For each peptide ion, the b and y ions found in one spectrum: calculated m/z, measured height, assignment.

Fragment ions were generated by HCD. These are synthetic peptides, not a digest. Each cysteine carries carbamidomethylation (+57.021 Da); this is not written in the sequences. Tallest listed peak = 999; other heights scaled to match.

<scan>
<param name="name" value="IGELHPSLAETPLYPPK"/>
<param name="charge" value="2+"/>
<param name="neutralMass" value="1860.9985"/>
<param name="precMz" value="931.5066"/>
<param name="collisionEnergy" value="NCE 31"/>
<masses>147.1128 171.1128 244.1656 300.1554 341.2183 413.2395 504.2816 550.2984 574.8010 623.3273 647.3511 656.8610 679.8694 714.4185 725.3904 734.3832 815.4662 847.4672 918.5043 944.5088 1015.5459 1047.5470 1148.5946 1215.6620 1312.7147 1358.7314 1521.7948</masses>
<heights>40 20 220 100 999 20 70 340 30 40 20 20 20 100 50 20 30 40 50 50 20 80 130 30 400 140 250</heights>
<assignment>"y1" "b2" "y2" "b3" "y3" "b4" "y4" "b5" "b11++" "b12++" "b6" "y12++" "b13++" "y6" "y13++" "b7" "y7" "b8" "b9" "y8" "y9" "b10" "b11" "y11" "y12" "b13" "b14"</assignment>
</scan>

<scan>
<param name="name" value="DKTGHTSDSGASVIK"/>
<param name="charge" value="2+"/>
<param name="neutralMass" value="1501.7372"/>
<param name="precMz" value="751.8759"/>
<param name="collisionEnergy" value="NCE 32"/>
<masses>147.1128 244.1292 260.1969 345.1768 529.2309 539.2573 551.2804 572.7469 579.7911 622.2811 630.3149 661.3879 694.3624 842.3639 863.4469 964.4946 1057.4545 1101.5535 1144.4866 1158.5750 1243.5549 1259.6227 1356.6390</masses>
<heights>899 170 659 140 200 539 480 719 130 450 470 410 669 230 509 999 190 220 569 210 889 370 220</heights>
<assignment>"y1" "b2" "y2" "b3" "b11++" "b5" "y11++" "b12++" "y12++" "b13++" "y13++" "y7" "y14++" "b8" "y9" "y10" "b11" "y11" "b12" "y12" "b13" "y13" "b14"</assignment>
</scan>

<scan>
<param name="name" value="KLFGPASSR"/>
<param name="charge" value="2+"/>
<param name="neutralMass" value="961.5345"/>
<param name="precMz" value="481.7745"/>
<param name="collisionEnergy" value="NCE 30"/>
<masses>175.1190 242.1863 259.1401 349.1830 361.1850 389.2547 446.2762 517.2729 574.2944 721.3628 834.4468</masses>
<heights>30 90 40 20 10 50 20 150 380 999 390</heights>
<assignment>"y1" "b2" "y5++" "y3" "y7++" "b3" "b4" "y5" "y6" "y7" "y8"</assignment>
</scan>

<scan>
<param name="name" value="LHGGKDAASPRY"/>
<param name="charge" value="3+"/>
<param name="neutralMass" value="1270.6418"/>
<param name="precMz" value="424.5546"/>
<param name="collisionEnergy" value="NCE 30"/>
<masses>182.0812 218.1212 247.1477 251.1503 261.6372 304.6612 308.1717 338.1823 365.1932 375.6983 390.1878 419.2143 435.2350 454.2352 482.7460 493.2881 511.2567 522.2671 579.7861 593.3042 608.3151 664.3413 679.3522 779.3682 964.4847 1021.5061</masses>
<heights>27 81 13 769 54 135 54 40 40 40 27 40 675 108 67 40 715 999 351 742 40 432 27 364 27 27</heights>
<assignment>"y1" "y3++" "b5++" "b2" "y4++" "b6++" "b3" "y2" "b4" "b8++" "y7++" "b9++" "y3" "y8++" "y9++" "b5" "y10++" "y4" "y11++" "y5" "b6" "y6" "b7" "y7" "y9" "y10"</assignment>
</scan>